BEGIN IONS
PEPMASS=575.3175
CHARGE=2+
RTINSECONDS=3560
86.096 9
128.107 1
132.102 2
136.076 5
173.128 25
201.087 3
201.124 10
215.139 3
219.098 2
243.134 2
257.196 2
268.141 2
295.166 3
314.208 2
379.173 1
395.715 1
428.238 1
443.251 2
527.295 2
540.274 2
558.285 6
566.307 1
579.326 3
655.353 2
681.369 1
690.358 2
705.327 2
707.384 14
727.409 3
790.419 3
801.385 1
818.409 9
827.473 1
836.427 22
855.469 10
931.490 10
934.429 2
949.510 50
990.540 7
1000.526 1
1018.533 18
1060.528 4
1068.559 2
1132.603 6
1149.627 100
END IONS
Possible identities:
1. SILEQRQYL | confident
Monoisotopic mass: 1148.6190 Da
Matched intensity: 86%
Backbone bonds with an ion: 7 of 8
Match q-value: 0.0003
Protein match: Pre-mRNA-splicing factor ATP-dependent RNA helicase PRP16 (DHX38, Q92620)
Species: Homo sapiens
Neutral mass: 1148.620 Da
Residues whose order the peaks leave open: S1-I2
Interpreted peaks:
- 86.096: L/I immonium
- 132.102: y1
- 136.076: Y immonium
- 173.128: a2
- 201.124: b2
- 215.139: internal-LE-CO
- 243.134: internal-LE
- 295.166: y2
- 314.208: b3
- 428.238: b7(2+)
- 443.251: b4
- 527.295: internal-LEQR
- 566.307: prec-H2O(2+)
- 579.326: y4
- 690.358: y5-NH3
- 707.384: y5
- 727.409: b6
- 818.409: y6-H2O
- 827.473: a7
- 836.427: y6
- 855.469: b7
- 949.510: y7
- 990.540: a8
- 1000.526: b8-H2O
- 1018.533: b8
- 1149.627: prec

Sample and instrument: Material from Homo sapiens was analysed. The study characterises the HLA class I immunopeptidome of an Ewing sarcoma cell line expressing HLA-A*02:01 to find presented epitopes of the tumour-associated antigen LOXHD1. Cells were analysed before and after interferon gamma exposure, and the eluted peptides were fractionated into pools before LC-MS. Sample conditions: run type: fraction series; strain: SK-N-MC expressing HLA-A*02:01; material: cells; health: Ewing sarcoma; treatment: untreated; extract: HLA class I peptides (bb7.2 immunoprecipitation); fraction: 10. Was there a digestion step? No, the peptides were measured without protease treatment. The mass spectrometer was Orbitrap Fusion.